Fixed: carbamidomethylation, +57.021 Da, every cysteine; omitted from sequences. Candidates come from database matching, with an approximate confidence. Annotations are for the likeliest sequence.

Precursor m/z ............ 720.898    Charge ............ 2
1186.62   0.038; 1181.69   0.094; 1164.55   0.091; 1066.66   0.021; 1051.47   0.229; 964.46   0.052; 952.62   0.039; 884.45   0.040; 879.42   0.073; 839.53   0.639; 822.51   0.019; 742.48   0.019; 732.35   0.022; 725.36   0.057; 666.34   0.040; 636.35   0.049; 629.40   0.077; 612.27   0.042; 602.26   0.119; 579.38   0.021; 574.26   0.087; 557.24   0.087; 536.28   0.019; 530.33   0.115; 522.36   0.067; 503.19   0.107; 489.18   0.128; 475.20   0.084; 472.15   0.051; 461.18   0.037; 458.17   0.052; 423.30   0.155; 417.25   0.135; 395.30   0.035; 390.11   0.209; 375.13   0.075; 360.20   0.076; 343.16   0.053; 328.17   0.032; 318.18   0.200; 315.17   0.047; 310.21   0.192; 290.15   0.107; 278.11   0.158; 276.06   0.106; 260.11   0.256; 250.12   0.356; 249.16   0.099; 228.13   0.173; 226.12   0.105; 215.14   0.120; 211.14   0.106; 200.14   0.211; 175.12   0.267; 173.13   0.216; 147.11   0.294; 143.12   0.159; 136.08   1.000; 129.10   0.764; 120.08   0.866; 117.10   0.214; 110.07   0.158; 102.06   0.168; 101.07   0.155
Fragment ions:
- 102.06: immonium E
- 129.10: y1-H2O
- 147.11: y1
- 260.11: b2
- 310.21: internal VPI
- 318.18: y3
- 343.16: internal ENV
- 417.25: y4
- 423.30: internal PIVL
- 475.20: a4
- 503.19: b4
- 522.36: internal PIVLV
- 530.33: y5
- 574.26: a5
- 579.38: internal PIVLVG
- 602.26: b5
- 629.40: y6
- 742.48: y7
- 822.51: y8-NH3
- 839.53: y8
- 1181.69: y11
Sequence: VCENVPIVLVGNK [0.99]
Formula: C63H109N17O19S
Theoretical neutral mass: 1439.7806 Da
Cleavages seen: 9 of 12
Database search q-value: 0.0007
Measured neutral mass: 1439.781 Da
Stretches of unproven order: V1-C2, E3-N4, G11-N12

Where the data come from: Digestion: trypsin. Source instrument: Q Exactive HF.